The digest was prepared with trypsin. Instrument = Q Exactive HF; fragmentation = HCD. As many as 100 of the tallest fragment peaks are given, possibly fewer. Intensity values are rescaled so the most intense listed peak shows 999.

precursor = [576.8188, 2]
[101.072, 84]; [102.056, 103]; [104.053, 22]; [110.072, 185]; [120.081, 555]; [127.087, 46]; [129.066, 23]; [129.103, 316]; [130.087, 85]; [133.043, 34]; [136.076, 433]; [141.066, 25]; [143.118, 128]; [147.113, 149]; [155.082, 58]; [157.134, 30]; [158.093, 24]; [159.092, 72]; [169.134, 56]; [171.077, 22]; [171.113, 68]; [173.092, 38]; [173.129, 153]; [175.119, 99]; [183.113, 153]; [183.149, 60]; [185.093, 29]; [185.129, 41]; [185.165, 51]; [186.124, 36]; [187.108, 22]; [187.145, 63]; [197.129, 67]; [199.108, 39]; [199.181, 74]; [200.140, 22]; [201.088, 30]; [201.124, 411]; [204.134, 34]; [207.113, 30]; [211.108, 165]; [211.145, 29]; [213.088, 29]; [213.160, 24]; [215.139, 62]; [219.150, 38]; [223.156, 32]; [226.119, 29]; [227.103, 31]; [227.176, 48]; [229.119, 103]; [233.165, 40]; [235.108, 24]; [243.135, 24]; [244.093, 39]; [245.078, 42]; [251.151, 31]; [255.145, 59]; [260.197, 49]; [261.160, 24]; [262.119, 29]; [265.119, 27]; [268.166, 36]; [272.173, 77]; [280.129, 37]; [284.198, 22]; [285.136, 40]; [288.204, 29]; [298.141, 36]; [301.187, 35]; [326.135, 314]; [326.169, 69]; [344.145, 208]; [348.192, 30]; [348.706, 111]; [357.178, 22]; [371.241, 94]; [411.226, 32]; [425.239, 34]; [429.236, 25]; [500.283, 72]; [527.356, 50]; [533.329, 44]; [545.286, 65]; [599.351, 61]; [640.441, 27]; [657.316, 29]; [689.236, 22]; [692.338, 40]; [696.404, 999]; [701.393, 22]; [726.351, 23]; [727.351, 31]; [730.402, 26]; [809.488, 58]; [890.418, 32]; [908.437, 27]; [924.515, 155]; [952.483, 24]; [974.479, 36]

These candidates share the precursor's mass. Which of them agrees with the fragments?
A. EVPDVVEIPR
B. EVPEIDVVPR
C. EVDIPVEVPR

C (EVDIPVEVPR).

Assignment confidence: 0.99
Identified fragments:
175.119,y1
272.173,y2
371.241,y3
500.283,y4
599.351,y5
696.404,y6
348.706,y6 2+
809.488,y7
924.515,y8
229.119,b2
344.145,b3
158.093,y1-NH3
255.145,y2-NH3
211.108,b2-H2O
326.135,b3-H2O
102.056,a1
201.124,a2
326.169,int(DIP)
425.239,int(VDIP)